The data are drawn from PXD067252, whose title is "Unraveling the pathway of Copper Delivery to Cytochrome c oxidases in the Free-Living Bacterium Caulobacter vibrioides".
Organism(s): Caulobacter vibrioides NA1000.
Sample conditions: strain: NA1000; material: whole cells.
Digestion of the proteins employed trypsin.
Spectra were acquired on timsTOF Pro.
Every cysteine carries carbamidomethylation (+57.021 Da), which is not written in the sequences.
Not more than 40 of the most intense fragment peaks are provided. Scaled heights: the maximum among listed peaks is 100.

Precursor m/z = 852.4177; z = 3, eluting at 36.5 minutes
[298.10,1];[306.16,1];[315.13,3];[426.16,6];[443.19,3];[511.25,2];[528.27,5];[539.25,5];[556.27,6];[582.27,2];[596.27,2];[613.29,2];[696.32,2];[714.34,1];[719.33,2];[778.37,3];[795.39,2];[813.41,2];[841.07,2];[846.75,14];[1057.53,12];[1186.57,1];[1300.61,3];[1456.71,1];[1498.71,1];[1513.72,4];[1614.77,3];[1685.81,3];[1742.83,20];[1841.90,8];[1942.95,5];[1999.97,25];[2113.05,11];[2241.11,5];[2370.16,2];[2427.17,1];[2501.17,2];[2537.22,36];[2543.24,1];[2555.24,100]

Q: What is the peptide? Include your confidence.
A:
#1 QGEQLGTVGATGGVNEPQLHFEMR	99%

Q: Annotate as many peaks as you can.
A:
298.10  b3-NH3
306.16  y2
315.13  b3
426.16  b4-NH3
443.19  b4
539.25  b5-NH3
556.27  b5
582.27  y4
596.27  b6-NH3
613.29  b6
714.34  b7
719.33  y5
795.39  b8-H2O
813.41  b8
846.75  p-NH3(3+)
1057.53  y8
1186.57  y9
1300.61  y10
1456.71  y12
1498.71  b16
1513.72  y13
1614.77  y14
1685.81  y15
1742.83  y16
1841.90  y17
1942.95  y18
1999.97  y19
2113.05  y20
2241.11  y21
2370.16  y22
2427.17  y23
2555.24  p

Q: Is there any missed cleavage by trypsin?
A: No site was missed.

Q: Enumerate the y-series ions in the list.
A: y2, y4, y5, y8, y9, y10, y12, y13, y14, y15, y16, y17, y18, y19, y20, y21, y22 and y23.

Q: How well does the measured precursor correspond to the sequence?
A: Theoretical m/z = 852.4151, thus error = +3.1 ppm.